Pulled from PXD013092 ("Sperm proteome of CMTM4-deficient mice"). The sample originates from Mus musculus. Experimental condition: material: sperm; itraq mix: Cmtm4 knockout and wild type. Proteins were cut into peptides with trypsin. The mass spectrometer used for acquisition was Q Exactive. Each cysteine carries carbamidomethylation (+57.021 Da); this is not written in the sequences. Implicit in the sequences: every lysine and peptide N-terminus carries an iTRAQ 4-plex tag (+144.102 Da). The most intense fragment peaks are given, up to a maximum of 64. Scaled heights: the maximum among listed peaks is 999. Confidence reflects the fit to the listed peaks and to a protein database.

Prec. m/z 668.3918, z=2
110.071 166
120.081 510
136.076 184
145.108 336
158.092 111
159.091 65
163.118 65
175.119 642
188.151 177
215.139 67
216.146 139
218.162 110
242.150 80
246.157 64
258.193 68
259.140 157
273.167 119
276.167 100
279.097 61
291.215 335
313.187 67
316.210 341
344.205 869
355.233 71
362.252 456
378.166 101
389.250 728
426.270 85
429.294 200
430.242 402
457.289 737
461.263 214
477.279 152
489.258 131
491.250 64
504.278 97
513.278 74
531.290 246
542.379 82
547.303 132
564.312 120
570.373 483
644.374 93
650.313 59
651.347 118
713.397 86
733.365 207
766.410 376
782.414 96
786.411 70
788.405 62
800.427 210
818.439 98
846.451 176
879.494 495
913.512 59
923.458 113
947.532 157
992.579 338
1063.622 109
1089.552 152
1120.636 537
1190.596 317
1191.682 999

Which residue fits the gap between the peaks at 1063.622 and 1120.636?
Delta = 57.014; match: glycine (G) (residue mass 57.021).

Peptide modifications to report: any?
None.

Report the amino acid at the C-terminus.
The residue is arginine (R).

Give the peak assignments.
mz,ion
175.119,y1 +R
276.167,y2 +T
389.250,y3 +I
504.278,y4 +D
766.410,y6 +VY
879.494,y7 +L
992.579,y8 +L
1063.622,y9 +A
1120.636,y10 +G
216.146,b1 +A
273.167,b2 +G
344.205,b3 +A
457.289,b4 +L
570.373,b5 +L
947.532,b8 +VYD
158.092,y1-NH3
259.140,y2-NH3
650.313,y5-NH3
188.151,a1
316.210,a3
429.294,a4
542.379,a5
215.139,int. IT
242.150,int. GAL
279.097,int. YD
355.233,int. GALL
378.166,int. VYD
491.250,int. LVYD
136.076,Imm-Y
145.108,intact tag

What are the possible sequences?
AGALLVYDITR 0.99

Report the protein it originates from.
Ras-related protein Rab-2A (Rab2a, P53994), residues 80 to 90 (not unique: other genes encoding it, 3).

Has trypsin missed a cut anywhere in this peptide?
The peptide contains none.

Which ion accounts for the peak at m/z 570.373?
Assignment for m/z 570.373: b5, i.e. the first 5 residues (AGALL), charge 1+.